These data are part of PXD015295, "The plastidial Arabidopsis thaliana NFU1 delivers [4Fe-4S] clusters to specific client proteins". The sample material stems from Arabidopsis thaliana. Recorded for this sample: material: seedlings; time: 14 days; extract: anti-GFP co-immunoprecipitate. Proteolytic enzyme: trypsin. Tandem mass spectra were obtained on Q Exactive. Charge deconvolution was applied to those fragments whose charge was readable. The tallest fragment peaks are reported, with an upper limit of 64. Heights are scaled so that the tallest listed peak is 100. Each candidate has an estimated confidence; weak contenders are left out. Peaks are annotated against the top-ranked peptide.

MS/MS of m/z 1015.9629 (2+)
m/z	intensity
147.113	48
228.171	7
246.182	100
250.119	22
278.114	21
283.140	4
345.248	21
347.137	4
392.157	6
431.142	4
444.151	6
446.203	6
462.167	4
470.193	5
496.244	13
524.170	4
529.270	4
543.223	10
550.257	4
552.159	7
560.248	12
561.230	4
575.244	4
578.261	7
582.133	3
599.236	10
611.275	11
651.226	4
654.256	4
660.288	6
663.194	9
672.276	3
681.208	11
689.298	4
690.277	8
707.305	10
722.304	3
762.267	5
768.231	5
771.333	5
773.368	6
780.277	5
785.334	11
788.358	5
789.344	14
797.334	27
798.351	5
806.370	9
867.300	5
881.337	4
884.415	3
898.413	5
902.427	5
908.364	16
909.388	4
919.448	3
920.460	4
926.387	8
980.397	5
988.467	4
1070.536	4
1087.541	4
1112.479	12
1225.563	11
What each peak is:
- 147.113: y1
- 246.182: y2
- 345.248: y3
- 496.244: y4
- 611.275: y5
- 797.334: y7
- 926.387: y8
- 1112.479: y10
- 1225.563: y11
- 278.114: b2
- 392.157: b4
- 578.261: b6
- 707.305: b7
- 806.370: b8
- 919.448: b9
- 228.171: y2-H2O
- 722.304: y6-H2O
- 908.364: y8-H2O
- 462.167: b5-NH3
- 560.248: b6-H2O
- 561.230: b6-NH3
- 690.277: b7-NH3
- 788.358: b8-H2O
- 789.344: b8-NH3
- 902.427: b9-NH3
- 988.467: b10-H2O
- 1087.541: b11-H2O
- 250.119: a2
- 431.142: int. EGED
- 920.460: b9 isotope
ID: NYGGSVEVLSVEGEDC[+47.9847]VVK - 0.90
Precursor error: -1.9 ppm | Share of listed intensity explained: 70% | Neutral mass: 2029.911 Da